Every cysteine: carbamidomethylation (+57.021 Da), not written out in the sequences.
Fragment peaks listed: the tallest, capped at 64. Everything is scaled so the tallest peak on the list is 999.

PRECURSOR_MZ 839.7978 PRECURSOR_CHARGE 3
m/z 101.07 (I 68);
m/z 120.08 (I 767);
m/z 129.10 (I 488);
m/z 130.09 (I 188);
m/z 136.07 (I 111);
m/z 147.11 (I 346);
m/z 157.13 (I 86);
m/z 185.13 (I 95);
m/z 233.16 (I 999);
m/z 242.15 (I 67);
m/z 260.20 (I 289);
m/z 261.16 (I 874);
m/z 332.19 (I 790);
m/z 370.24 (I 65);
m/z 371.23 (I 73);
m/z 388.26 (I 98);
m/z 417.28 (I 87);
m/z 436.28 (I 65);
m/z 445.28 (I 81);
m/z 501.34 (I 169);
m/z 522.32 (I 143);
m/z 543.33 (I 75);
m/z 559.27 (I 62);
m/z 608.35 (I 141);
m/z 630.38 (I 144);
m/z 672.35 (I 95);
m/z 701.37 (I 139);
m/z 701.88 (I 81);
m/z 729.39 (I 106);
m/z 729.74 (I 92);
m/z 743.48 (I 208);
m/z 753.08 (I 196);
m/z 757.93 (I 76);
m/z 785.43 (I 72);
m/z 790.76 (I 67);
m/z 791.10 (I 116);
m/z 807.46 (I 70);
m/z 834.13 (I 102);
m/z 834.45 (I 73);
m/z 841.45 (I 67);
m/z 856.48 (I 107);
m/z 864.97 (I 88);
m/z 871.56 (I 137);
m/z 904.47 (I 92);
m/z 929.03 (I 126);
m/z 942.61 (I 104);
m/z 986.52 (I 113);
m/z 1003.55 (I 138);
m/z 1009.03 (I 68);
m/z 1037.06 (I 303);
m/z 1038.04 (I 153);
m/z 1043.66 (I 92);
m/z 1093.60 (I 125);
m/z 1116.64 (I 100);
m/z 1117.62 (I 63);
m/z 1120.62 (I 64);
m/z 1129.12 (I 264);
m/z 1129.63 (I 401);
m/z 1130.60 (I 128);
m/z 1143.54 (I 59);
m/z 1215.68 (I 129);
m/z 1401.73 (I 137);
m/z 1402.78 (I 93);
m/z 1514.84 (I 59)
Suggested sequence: FLALTDKDVLGEGDTAKLEIQIK - firm, 99%
Modified residues: none; Intensity explained: 83%; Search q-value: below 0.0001; Neutral mass: 2516.372 Da; Stretches of unproven order: F1-L2, G11-E12, G13-D14, K17-L18
Assignments:
| m/z | ion |
|---|---|
| 147.11 | y(1) +K |
| 260.20 | y(2) +I |
| 388.26 | y(3) +Q |
| 501.34 | y(4) +I |
| 630.38 | y(5) +E |
| 871.56 | y(7) +KL |
| 436.28 | y(7)²⁺ |
| 942.61 | y(8) +A |
| 1043.66 | y(9) +T |
| 522.32 | y(9)²⁺ |
| 1215.68 | y(11) +GD |
| 608.35 | y(11)²⁺ |
| 1401.73 | y(13) +GE |
| 701.37 | y(13)²⁺ |
| 1514.84 | y(14) +L |
| 757.93 | y(14)²⁺ |
| 807.46 | y(15)²⁺ +V |
| 864.97 | y(16)²⁺ +D |
| 929.03 | y(17)²⁺ +K |
| 986.52 | y(18)²⁺ +D |
| 1037.06 | y(19)²⁺ +T |
| 1093.60 | y(20)²⁺ +L |
| 1129.12 | y(21)²⁺ +A |
| 753.08 | y(21)³⁺ |
| 261.16 | b(2) +FL |
| 332.19 | b(3) +A |
| 445.28 | b(4) +L |
| 904.47 | b(8) |
| 1003.55 | b(9) +V |
| 1116.64 | b(10) +L |
| 1009.03 | b(19)²⁺ |
| 129.10 | y(1)-H2O |
| 130.09 | y(1)-NH3 |
| 370.24 | y(3)-H2O |
| 371.23 | y(3)-NH3 |
| 1120.62 | y(21)-NH3²⁺ |
| 233.16 | a(2) |
| 417.28 | a(4) |
| 834.13 | parent-NH3³⁺ |
| 157.13 | LA-CO internal |
| 185.13 | LA internal |
| 242.15 | IQ internal |
| 101.07 | imm. Q |
| 120.08 | imm. F |
| 1129.63 | y(21)²⁺+i |

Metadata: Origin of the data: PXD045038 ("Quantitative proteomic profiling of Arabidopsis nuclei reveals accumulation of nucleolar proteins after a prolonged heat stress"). Sample organism: Arabidopsis thaliana. The sample: strain: Col-0; material: seedling nuclei; time: 15-day-old seedlings; medium: MS medium with 1% sucrose; extract: nuclear protein extract. Peptides were produced with trypsin as the protease. Instrument = Q Exactive Plus.